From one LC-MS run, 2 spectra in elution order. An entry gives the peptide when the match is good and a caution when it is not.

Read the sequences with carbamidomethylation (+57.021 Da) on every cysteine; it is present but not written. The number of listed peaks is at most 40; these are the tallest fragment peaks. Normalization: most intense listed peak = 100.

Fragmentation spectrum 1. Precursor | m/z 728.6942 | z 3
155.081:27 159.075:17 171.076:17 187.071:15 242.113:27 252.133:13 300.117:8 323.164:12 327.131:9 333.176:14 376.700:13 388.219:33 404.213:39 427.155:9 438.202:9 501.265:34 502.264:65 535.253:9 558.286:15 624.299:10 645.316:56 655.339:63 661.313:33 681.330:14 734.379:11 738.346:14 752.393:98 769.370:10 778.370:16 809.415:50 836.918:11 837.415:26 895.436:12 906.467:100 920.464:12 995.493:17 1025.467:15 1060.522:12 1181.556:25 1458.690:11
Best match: GETGPAGRP[Oxidation]GEVGPPGPPGPAGEK - 70% / GETGP[Oxidation]AGRPGEVGPPGPPGPAGEK - 5%
Positional isomers that this scan does not fully resolve.
Assigned peaks for the first candidate: 333.176 is y3 +GEK, 404.213 is y4 +A, 501.265 is y5 +P, 558.286 is y6 +G, 655.339 is y7 +P, 752.393 is y8 +P, 376.700 is y8^2, 809.415 is y9 +G, 906.467 is y10 +P, 502.264 is y11^2 +P, 920.464 is y20^2, 187.071 is b2 +GE, 1025.467 is b11, 1181.556 is b13 +VG, 734.379 is y8-18, 327.131 is b4-18, 159.075 is a2, 155.081 is internal-GP, 171.076 is internal-P[Oxidation]G, 252.133 is internal-GPP, 300.117 is internal-P[Oxidation]GE

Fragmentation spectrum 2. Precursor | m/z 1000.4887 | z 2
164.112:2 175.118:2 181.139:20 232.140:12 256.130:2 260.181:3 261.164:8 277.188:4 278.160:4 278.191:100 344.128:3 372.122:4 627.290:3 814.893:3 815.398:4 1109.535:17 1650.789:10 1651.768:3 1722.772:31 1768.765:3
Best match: no reliable match

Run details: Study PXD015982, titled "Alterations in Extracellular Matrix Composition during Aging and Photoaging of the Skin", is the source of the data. The sample was sourced from Homo sapiens. Proteins were cut into peptides with trypsin. Spectrometer: LTQ Orbitrap Velos.